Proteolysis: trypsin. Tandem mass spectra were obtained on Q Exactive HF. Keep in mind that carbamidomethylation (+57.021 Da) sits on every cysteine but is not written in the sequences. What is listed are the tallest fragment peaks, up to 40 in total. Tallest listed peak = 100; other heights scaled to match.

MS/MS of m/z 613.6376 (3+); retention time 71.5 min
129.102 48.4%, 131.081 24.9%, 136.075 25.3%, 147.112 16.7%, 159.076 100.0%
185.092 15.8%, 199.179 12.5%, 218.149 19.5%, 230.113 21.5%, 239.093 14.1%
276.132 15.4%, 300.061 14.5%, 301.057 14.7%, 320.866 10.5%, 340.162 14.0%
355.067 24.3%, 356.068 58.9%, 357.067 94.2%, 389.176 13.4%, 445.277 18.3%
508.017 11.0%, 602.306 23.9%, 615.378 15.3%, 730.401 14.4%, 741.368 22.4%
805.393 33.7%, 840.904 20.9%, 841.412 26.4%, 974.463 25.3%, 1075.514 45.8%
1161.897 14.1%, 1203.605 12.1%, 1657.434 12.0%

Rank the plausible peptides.
* TGAGAFMKTDEDAVNLAK (high, 99%)

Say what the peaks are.
147.11 is y1 +K | 218.15 is y2 +A | 445.28 is y4 +NL | 615.38 is y6 +AV | 730.40 is y7 +D | 974.46 is y9 +DE | 1075.51 is y10 +T | 1203.61 is y11 +K | 602.31 is y11++ | 741.37 is y13++ +FM | 805.39 is y15++ +GA | 840.90 is y16++ +A | 159.08 is b2 +TG | 230.11 is b3 +A | 129.10 is y1-H2O | 340.16 is b5-H2O | 131.08 is a2 | 276.13 is GAF internal | 841.41 is y16++ isotope

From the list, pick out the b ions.
b2 and b3.